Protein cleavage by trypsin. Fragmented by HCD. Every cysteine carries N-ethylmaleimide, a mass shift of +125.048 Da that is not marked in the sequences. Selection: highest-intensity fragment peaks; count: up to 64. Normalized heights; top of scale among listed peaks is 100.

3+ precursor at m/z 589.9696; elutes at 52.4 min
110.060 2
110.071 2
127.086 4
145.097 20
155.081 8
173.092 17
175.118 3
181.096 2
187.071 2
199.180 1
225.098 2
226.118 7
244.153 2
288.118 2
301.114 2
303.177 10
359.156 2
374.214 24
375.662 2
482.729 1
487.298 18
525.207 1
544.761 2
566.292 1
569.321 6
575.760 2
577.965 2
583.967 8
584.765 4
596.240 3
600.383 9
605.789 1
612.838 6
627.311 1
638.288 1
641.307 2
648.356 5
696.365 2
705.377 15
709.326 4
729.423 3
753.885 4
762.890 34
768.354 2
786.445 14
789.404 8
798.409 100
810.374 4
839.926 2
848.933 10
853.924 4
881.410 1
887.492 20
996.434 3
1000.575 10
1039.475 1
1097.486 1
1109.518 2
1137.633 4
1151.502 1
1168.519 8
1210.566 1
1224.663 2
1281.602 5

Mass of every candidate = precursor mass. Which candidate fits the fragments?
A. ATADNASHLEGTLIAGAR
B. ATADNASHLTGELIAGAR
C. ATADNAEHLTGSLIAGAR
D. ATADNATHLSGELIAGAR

Answer: B
The matched b and y ions number 24 for A, 27 for B, 19 for C and 22 for D.

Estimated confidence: very high, 99%
Annotated peaks: {"175.12": "y_1", "303.18": "y_3", "374.21": "y_4", "487.30": "y_5", "244.15": "y_5(2+)", "600.38": "y_6", "729.42": "y_7", "786.45": "y_8", "887.49": "y_9", "1000.58": "y_10", "1137.63": "y_11", "569.32": "y_11(2+)", "1224.66": "y_12", "612.84": "y_12(2+)", "648.36": "y_13(2+)", "705.38": "y_14(2+)", "762.89": "y_15(2+)", "798.41": "y_16(2+)", "848.93": "y_17(2+)", "566.29": "y_17(3+)", "173.09": "b_2", "359.16": "b_4", "881.41": "b_9", "1039.48": "b_11", "1168.52": "b_12", "584.77": "b_12(2+)", "1281.60": "b_13", "641.31": "b_13(2+)", "696.37": "y_14-18(2+)", "753.89": "y_15-18(2+)", "789.40": "y_16-18(2+)", "839.93": "y_17-18(2+)", "155.08": "b_2-18", "226.12": "b_3-18", "375.66": "b_8-18(2+)", "482.73": "b_10-18(2+)", "1151.50": "b_12-17", "575.76": "b_12-18(2+)", "145.10": "a_2", "583.97": "p-18(3+)", "187.07": "int. AD", "225.10": "int. SH", "288.12": "int. TAD", "301.11": "int. ADN", "110.07": "immonium H"}